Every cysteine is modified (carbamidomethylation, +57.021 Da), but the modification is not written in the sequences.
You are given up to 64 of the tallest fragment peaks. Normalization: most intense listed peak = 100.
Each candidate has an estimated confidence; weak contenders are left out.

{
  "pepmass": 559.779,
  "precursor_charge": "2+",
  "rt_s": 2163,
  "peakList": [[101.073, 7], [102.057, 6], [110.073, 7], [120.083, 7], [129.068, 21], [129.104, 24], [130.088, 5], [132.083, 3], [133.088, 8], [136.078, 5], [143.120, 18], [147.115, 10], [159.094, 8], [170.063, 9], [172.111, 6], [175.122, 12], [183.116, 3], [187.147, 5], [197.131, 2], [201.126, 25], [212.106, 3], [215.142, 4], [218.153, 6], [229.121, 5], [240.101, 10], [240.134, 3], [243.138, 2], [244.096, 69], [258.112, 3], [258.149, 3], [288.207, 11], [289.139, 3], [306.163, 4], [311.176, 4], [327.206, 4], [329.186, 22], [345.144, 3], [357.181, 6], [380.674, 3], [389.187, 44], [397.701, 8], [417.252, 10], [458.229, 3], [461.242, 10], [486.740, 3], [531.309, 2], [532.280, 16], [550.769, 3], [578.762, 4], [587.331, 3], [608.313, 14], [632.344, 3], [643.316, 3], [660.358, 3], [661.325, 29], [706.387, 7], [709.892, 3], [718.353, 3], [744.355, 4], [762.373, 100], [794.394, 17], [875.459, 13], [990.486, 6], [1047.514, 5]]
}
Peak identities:
y1	175.122
y2	288.207
y3	417.252
y4	532.280
y5	661.325
y6	762.373
y7	875.459
y8	990.486
y9	1047.514
b2	129.068
b3	244.096
b4	357.181
b5	458.229
y5-H2O	643.316
y8-H2O²⁺	486.740
a2	101.073
a4	329.186
parent-H2O²⁺	550.769
internal-IT-CO	187.147
internal-IT-H2O	197.131
internal-DI-CO	201.126
internal-IT	215.142
internal-DI	229.121
internal-EL	243.138
immonium E	102.057
Leading candidate: AGDITEDELR (0.99)
Matched intensity: 57% | Cleavages seen: 9 of 9 | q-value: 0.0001 | From protein: Ribosome-recycling factor (frr, A0A1D2L3J1) | Protein's organism: Brochothrix thermosphacta | Measured neutral mass: 1117.543 Da

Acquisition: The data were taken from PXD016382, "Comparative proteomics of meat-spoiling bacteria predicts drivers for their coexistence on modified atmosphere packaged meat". Sample details: material: bacterial cells; medium: meat simulation medium; time: exponential growth phase. Proteins were subjected to digestion with trypsin. Instrument: Q Exactive HF-X (fragmentation by HCD).